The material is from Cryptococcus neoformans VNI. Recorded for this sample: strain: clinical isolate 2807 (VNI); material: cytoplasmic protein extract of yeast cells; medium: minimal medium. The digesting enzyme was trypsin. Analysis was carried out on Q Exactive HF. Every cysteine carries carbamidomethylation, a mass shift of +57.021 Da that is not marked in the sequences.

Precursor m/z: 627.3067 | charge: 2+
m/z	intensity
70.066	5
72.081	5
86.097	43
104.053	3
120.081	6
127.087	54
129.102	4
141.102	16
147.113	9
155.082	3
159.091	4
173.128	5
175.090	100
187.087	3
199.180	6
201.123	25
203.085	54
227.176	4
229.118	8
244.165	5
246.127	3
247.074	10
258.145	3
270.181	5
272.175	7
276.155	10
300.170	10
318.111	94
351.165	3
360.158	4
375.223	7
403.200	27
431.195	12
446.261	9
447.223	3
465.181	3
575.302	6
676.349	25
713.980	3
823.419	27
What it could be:
1. AMDIFTEAVEK (high, 99%)
Calculated monoisotopic mass: 1252.6009 Da
Bonds covered: 9 of 10
Protein: 4-aminobutyrate transaminase (CNAG_02852, J9VQ60)
Protein positions: 464-474
Organism: Cryptococcus neoformans
Precursor neutral mass: 1252.599 Da
Residues whose order the peaks leave open: A1-M2
Assignments:
  175.090 a2
  318.111 b3
  203.085 b2
  86.097 imm L/I
  823.419 y7
  403.200 a4
  201.123 internal DI-CO
  676.349 y6
  431.195 b4
  247.074 internal MD
  276.155 y2
  147.113 y1
  446.261 y4
  229.118 internal DI
  375.223 y3
  575.302 y5
  120.081 imm F
  72.081 imm V
  129.102 y1-H2O
  360.158 internal MDI
  104.053 imm M
  258.145 y2-H2O